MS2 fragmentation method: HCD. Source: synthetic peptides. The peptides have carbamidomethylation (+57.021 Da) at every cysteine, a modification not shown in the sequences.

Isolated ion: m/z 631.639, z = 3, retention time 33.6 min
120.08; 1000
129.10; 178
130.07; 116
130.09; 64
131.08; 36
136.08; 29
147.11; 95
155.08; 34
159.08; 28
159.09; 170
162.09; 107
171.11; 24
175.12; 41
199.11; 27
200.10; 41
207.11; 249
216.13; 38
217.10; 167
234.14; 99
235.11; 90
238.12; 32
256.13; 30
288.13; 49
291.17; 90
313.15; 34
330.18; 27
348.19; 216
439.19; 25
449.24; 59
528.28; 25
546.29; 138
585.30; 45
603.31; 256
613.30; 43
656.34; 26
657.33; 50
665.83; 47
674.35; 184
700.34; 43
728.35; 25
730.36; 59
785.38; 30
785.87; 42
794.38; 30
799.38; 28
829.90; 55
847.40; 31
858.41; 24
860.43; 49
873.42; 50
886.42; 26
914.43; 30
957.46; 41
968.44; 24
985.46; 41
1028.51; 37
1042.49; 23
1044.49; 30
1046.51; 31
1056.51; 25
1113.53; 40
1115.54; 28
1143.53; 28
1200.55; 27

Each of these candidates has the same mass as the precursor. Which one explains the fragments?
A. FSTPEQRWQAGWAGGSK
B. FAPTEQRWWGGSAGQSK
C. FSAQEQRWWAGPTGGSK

FSAQEQRWWAGPTGGSK (C).

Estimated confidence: 99%
Peak labels: y(1) 147.11, y(2) 234.14, y(3) 291.17, y(4) 348.19, y(5) 449.24, y(6) 546.29, y(7) 603.31, y(8) 674.35, y(9) 860.43, y(10) 1046.51, y(12)++ 665.83, y(13)++ 730.36, y(14)++ 794.38, y(15)++ 829.90, y(16)++ 873.42, b(2) 235.11, b(7) 847.40, y(1)-H2O 129.10, y(1)-NH3 130.09, y(2)-H2O 216.13, y(4)-H2O 330.18, y(6)-H2O 528.28, y(7)-H2O 585.30, y(8)-H2O 656.34, y(8)-NH3 657.33, y(14)-H2O++ 785.38, y(14)-NH3++ 785.87, b(2)-H2O 217.10, b(3)-H2O 288.13, a(2) 207.11, int. SA-CO 131.08, int. GP 155.08, int. SA 159.08, int. PT-CO 171.11, int. PT 199.11, int. AQ 200.10, int. GPT-H2O 238.12, int. GPT 256.13, int. GPTG 313.15, imm F 120.08, imm W 159.09